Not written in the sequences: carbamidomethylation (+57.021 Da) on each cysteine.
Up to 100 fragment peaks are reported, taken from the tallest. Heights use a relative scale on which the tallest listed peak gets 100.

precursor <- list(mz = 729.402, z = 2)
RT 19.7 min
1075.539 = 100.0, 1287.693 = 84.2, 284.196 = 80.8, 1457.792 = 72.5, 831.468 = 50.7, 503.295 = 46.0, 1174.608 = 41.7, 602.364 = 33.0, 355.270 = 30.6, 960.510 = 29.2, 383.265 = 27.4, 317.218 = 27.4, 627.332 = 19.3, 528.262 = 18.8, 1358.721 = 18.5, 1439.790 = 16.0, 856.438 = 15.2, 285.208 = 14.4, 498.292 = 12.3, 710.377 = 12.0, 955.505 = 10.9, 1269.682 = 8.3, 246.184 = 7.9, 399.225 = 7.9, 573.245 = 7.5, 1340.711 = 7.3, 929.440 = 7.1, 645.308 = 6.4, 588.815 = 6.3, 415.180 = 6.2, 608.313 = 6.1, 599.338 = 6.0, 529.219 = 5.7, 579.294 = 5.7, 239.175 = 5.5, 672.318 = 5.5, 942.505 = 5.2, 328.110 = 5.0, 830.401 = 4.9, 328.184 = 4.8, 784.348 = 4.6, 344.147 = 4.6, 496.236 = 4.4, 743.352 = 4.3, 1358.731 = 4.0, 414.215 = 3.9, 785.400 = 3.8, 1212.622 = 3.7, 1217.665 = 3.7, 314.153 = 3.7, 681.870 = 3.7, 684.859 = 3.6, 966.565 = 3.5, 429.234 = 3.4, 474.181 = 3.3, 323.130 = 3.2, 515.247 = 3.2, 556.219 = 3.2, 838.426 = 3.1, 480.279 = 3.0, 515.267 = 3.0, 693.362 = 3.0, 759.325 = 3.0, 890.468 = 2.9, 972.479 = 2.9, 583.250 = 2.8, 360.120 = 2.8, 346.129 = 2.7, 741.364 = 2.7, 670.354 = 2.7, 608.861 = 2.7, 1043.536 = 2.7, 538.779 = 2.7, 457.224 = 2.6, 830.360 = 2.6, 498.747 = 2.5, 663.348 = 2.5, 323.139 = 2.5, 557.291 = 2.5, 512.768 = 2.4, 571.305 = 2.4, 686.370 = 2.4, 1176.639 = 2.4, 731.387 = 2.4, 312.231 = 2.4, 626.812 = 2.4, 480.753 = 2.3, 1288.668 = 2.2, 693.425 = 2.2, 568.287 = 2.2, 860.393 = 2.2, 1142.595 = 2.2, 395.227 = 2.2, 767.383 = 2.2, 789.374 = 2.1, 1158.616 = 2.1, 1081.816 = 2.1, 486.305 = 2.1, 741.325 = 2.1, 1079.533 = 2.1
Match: VALVDETQVWAVK, 99%
Mods: none
Monoisotopic mass: 1456.7926 Da
Cleavages seen: 10 of 12
Source protein: Large ribosomal subunit protein bL35 (rpmI, B2ULJ0)
Precursor neutral mass: 1456.789 Da
Order not shown by the fragments: T7-Q8, V12-K13
Peak labels:
1075.539	y9
1287.693	y11
284.196	b3
1457.792	precursor
831.468	y7
503.295	y4
1174.608	y10
602.364	y5
355.270	a4
960.510	y8
383.265	b4
317.218	y3
627.332	b6
856.438	b8
498.292	b5
710.377	b7-H2O
955.505	b9
1269.682	y11-H2O
246.184	y2
399.225	ALVD internal
1340.711	y12-H2O
599.338	a6
579.294	y10-NH3²⁺
942.505	y8-H2O
328.184	LVD internal
1358.731	y12
414.215	QVW internal
1212.622	b11
474.181	DETQ internal
838.426	b8-H2O
480.279	b5-H2O

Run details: This sample is of Akkermansia muciniphila ATCC BAA-835 origin. Cell pellets lysed in 8 M urea, reduced, FASP alkylation and trypsin digestion, C18 ZipTip desalting; nanoElute C18 (25 cm Aurora) separation on a timsTOF Pro in positive DDA-PASEF mode; spectral counting (NSAF) quantification. Recorded for this sample: strain: ATCC BAA-835; treatment: monoculture; medium: BHI base medium; material: cell pellet; time: 24 h. For digestion, trypsin was used. Run on timsTOF Pro.